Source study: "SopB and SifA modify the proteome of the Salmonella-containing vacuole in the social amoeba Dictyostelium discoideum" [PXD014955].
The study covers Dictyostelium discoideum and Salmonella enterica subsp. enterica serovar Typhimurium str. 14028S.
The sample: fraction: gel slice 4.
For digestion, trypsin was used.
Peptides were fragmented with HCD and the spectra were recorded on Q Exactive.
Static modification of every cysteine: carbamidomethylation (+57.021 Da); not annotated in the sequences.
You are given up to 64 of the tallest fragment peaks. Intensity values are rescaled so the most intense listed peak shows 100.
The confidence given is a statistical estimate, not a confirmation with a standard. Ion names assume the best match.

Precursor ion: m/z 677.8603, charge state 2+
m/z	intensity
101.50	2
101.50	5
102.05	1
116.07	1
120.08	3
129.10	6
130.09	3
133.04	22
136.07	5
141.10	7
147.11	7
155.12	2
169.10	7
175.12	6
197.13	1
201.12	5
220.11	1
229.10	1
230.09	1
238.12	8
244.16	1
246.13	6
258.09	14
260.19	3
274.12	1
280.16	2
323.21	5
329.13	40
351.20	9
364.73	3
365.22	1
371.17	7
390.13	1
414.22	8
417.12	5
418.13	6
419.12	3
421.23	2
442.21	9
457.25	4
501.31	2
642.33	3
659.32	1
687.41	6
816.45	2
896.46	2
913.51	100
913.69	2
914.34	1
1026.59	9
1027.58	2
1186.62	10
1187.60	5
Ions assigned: 913.51 (y9); 329.13 (b3); 133.04 (imm(C(cam))); 258.09 (internal PC); 1186.62 (y11); 442.21 (b4); 1026.59 (y10); 414.22 (a4); 141.10 (a2); 371.17 (internal PCI); 169.10 (b2); 175.12 (y1); 687.41 (y7); 246.13 (internal CI-CO); 457.25 (y9++); 642.33 (y12++); 816.45 (y8); 501.31 (y5); 230.09 (internal PC-CO); 102.05 (imm(E)); 274.12 (internal CI)
Matches:
- APCIPESVIAAAR (confidence 0.99)
Mods: only the fixed ones
Formula: C58H99N17O18S
Explained intensity: 72%
Bond coverage: 8 of 12
Source protein: Probable nucleolar GTP-binding protein 1 (nog1, Q54N72)
Protein positions: 380-392